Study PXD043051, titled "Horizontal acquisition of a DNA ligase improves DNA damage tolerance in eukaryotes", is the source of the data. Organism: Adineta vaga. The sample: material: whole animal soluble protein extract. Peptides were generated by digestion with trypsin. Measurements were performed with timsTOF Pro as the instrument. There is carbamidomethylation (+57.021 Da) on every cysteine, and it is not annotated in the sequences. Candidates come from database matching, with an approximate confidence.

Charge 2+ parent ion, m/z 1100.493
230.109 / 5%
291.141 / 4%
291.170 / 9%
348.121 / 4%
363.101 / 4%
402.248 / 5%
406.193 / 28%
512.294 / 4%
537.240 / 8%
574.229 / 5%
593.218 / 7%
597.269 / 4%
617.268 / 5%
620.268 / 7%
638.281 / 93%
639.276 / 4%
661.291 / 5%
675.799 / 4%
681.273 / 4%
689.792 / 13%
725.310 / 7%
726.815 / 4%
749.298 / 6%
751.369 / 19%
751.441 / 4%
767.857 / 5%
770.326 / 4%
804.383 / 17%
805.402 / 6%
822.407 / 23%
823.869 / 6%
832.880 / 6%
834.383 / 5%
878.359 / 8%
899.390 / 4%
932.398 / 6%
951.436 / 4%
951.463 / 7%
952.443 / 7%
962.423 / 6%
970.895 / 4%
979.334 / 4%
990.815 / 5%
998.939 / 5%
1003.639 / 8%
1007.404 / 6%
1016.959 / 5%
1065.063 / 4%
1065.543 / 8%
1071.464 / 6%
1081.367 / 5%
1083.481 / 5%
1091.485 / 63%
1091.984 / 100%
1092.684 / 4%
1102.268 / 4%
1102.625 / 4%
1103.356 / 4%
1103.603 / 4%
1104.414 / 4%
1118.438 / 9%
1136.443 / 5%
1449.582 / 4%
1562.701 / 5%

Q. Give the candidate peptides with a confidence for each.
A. EFSNDREEELEAITMDSGK (0.99)

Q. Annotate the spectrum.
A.
291.170	y3
406.193	y4
537.240	y5
638.281	y6
751.369	y7
822.407	y8
951.436	y9
804.383	y14²⁺
962.423	y17²⁺
593.218	b5
878.359	b7
1007.404	b8
1136.443	b9
689.792	b11²⁺
725.310	b12²⁺
1562.701	b13
998.939	b17²⁺
620.268	y6-H2O
1118.438	b9-H2O
681.273	b11-NH3²⁺
823.869	b14-NH3²⁺
1091.485	prec-H2O²⁺
1091.984	prec-NH3²⁺
348.121	TMD internal

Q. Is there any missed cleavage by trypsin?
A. Missed sites: 1, after R6.

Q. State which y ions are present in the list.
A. y3, y4, y5, y6, y7, y8, y9, y14 and y17.